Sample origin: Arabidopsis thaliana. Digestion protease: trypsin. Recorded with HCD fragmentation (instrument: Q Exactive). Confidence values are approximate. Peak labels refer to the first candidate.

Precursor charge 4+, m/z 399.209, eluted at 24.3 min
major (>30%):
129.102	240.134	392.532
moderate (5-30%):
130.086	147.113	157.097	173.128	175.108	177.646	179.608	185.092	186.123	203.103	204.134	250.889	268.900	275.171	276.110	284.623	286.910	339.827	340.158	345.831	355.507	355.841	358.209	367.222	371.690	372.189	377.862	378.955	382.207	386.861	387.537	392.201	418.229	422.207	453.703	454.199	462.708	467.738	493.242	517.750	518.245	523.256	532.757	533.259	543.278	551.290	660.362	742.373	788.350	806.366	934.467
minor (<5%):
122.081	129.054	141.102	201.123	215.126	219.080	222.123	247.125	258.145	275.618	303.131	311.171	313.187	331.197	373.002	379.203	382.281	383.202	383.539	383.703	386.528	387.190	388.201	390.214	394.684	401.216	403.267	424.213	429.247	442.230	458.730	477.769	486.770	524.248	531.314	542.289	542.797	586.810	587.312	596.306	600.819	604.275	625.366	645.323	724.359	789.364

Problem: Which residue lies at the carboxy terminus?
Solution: The residue is lysine (K).

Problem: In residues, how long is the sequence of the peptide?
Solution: 15 amino acid residues.

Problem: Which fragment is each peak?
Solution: 147.11 y1, 204.13 y2, 275.17 y3, 422.21 y4, 493.24 y5, 247.13 y5++, 806.37 y8, 934.47 y9, 467.74 y9++, 331.20 b3, 418.23 b4, 531.31 b5, 660.36 b6, 486.77 b9++, 551.29 b10++, 586.81 b11++, 724.36 b14++, 129.10 y1-H2O, 130.09 y1-NH3, 186.12 y2-H2O, 258.15 y3-NH3, 358.21 y4-CH4SO, 429.25 y5-CH4SO, 215.13 y5-CH4SO++, 604.28 y6-H2O, 303.13 y6-NH3++, 645.32 y7-CH4SO, 742.37 y8-CH4SO, 394.68 y8-H2O++, 458.73 y9-H2O++, 523.26 y10-H2O++, 313.19 b3-H2O, 157.10 b3-H2O++, 477.77 b9-H2O++, 542.29 b10-H2O++, 442.23 int(EKPS), 587.31 b11++ 13C

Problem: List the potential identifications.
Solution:
1. KTTSLEKPSEAM(ox)AGK: firm, 99%

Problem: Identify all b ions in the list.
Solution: b3, b4, b5, b6, b9, b10, b11 and b14.

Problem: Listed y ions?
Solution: y1, y2, y3, y4, y5, y8 and y9.

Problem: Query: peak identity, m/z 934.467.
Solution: For m/z 934.467, the assignment is y9: the last 9 residues (KPSEAMAGK), charge 1+.